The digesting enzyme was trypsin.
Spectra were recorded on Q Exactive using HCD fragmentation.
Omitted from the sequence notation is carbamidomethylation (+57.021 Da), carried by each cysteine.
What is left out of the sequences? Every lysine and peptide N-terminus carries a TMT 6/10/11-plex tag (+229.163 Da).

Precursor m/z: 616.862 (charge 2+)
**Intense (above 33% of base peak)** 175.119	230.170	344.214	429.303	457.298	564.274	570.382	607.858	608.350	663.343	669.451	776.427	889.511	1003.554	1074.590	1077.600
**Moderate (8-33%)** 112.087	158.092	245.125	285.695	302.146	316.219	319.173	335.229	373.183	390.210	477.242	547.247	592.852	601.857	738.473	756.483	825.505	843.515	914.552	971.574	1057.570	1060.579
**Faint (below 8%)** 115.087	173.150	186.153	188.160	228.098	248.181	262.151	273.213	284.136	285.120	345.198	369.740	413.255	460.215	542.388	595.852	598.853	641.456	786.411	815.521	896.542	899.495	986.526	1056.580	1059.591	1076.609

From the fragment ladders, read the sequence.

Precursor (2+) at m/z 616.862: neutral mass 1231.709 Da.

Start at 19.018 (water plus a proton) and follow the y series from the C-terminus:
y1 175.119: +156.101 = R
y2 262.151: +87.032 = S
y3 319.173: +57.022 = G
y4 390.210: +71.037 = A
y5 477.242: +87.032 = S
y6 564.274: +87.032 = S
y7 663.343: +99.069 = V
y8 776.427: +113.084 = L/I
y9 889.511: +113.084 = L/I
Last y ion to MH+: 343.21 = N with the terminal +229.16

b series | from N-terminus | start H+ (1.007):
b1 344.214: +343.207 = N with the terminal +229.16
b2 457.298: +113.084 = L/I
b3 570.382: +113.084 = L/I
b4 669.451: +99.069 = V
b5 756.483: +87.032 = S
b6 843.515: +87.032 = S
b7 914.552: +71.037 = A
b8 971.574: +57.022 = G
The whole peptide (MH+ - H2O) lies 243.13 above the last b ion, matching a gap, perhaps R + S

For the matched peptide, NILVSSAGSR, the calculated mass is 1231.709 Da. Caveat: nothing in these steps tells L from I.

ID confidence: 0.99
Fragment matches: {"b3": 570.382, "b1": 344.214, "b2": 457.298, "whole tag": 230.170, "y8": 776.427, "b4": 669.451, "y1": 175.119, "p-H2O²⁺": 607.858, "y7": 663.343, "y9": 889.511, "a2": 429.303, "y6": 564.274, "p-NH3²⁺": 608.350, "y3-NH3": 302.146, "y1-NH3": 158.092, "b5": 756.483, "b6-H2O": 825.505, "a1": 316.219, "y2-NH3": 245.125, "b6": 843.515, "y4-NH3": 373.183, "y5": 477.242, "b8": 971.574, "y4": 390.210, "b5-H2O": 738.473, "b7": 914.552, "immonium R-NH3": 112.087, "y6-NH3": 547.247, "y3": 319.173, "b7-H2O": 896.542, "a3": 542.388, "y5-NH3": 460.215, "a4": 641.456, "y2": 262.151, "a6": 815.521}